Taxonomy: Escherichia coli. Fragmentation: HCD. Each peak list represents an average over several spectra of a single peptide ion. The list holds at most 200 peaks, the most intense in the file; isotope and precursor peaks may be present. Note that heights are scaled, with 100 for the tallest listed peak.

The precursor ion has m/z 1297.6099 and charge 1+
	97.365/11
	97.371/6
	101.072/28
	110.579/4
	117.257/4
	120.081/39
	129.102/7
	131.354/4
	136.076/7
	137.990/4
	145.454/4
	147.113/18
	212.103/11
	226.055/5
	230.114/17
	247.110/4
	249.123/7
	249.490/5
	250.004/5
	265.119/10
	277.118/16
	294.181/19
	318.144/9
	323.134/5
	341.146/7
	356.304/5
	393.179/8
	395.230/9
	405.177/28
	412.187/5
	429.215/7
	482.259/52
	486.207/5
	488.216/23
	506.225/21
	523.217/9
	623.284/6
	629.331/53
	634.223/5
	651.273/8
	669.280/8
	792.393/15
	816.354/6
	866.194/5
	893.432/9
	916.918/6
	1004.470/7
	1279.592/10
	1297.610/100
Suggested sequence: FEQTYFSTFK
How sure: 99%
Modifications: none
Chemical formula: C63H84N12O18
Theoretical neutral mass: 1296.6027 Da
Ions assigned: 101.072 -> immonium Q, 120.081 -> immonium F, 129.102 -> y1-H2O, 136.076 -> immonium Y, 147.113 -> y1, 212.103 -> int. QT-H2O, 230.114 -> int. QT, 247.110 -> int. TY-H2O, 249.123 -> a2, 265.119 -> int. TY, 277.118 -> b2, 294.181 -> y2, 393.179 -> int. QTY, 395.230 -> y3, 405.177 -> b3, 412.187 -> int. TYF, 482.259 -> y4, 506.225 -> b4, 629.331 -> y5, 651.273 -> b5-H2O, 669.280 -> b5, 792.393 -> y6, 816.354 -> b6, 893.432 -> y7, 1279.592 -> parent-H2O, 1297.610 -> parent